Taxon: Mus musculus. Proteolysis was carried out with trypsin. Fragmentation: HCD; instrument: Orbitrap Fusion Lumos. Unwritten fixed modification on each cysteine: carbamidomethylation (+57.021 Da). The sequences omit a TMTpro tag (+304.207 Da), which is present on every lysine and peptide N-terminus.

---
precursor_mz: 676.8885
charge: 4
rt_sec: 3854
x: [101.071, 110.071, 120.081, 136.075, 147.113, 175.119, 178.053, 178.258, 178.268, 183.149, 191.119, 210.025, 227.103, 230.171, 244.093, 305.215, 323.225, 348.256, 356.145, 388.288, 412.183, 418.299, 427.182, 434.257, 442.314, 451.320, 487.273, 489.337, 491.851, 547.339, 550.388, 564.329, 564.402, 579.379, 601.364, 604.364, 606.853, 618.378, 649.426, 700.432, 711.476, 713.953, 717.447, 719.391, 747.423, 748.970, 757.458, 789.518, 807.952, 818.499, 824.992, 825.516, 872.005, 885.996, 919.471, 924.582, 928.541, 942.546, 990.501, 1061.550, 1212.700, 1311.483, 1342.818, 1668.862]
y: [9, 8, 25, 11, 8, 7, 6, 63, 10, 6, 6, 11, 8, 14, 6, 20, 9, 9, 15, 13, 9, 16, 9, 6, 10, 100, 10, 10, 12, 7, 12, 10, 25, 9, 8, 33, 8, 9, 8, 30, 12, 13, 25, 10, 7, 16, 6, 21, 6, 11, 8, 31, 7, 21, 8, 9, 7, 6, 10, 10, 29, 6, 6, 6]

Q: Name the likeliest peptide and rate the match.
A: IAEEN(deam)GAAFAGGTDLVKK 95%

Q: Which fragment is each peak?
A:
* 120.08 = imm F
* 244.09 = N(deam)GA internal
* 305.22 = tag ion
* 418.30 = b1
* 442.31 = y2++
* 451.32 = y1
* 489.34 = b2
* 491.85 = y3++
* 618.38 = b3
* 747.42 = b4
* 748.97 = y9++
* 919.47 = b6
* 990.50 = b7
* 1061.55 = b8

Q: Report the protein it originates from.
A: Large ribosomal subunit protein uL1m (Mrpl1, Q99N96), residues 174 to 191.

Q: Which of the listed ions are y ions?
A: y1, y2, y3 and y9.

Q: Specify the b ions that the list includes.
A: b1, b2, b3, b4, b6, b7 and b8.